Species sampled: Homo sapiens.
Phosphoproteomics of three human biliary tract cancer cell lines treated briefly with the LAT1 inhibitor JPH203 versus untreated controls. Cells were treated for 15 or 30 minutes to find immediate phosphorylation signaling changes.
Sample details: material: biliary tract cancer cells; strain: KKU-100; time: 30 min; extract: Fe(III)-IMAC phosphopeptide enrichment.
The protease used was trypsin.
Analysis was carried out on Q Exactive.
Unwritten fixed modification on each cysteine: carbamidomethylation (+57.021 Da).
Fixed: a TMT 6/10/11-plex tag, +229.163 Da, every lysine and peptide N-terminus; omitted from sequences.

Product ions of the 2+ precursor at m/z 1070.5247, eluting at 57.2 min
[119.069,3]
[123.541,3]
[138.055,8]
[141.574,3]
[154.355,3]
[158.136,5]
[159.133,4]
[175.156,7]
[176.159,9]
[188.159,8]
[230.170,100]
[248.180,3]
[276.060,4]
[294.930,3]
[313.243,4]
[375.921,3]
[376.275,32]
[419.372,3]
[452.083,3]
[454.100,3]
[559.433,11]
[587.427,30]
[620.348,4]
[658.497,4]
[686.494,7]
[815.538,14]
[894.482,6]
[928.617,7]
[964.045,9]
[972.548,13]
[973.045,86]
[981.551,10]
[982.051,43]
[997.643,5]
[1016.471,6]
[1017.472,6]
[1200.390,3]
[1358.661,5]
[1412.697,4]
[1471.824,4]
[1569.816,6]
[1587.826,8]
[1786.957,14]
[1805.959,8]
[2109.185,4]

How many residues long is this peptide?
11 residues.

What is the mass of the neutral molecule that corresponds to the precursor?
M = (m/z − 1.00728) × 2 = 2139.035 Da.

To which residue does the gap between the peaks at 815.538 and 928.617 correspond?
A residue mass of 113.084, that of leucine or isoleucine (L/I), matches the observed gap of 113.079.

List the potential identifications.
KVELS[+79.9663]ES[+79.9663]EEDK
Probability correct: 0.99
Next best: nothing close

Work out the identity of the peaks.
230.170 whole tag, 376.275 y1, 559.433 a1, 587.427 b1, 620.348 y3, 658.497 a2, 686.494 b2, 815.538 b3, 928.617 b4, 997.643 b5-H3PO4

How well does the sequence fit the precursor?
Calculated m/z 1070.5252 implies an error of -0.4 ppm.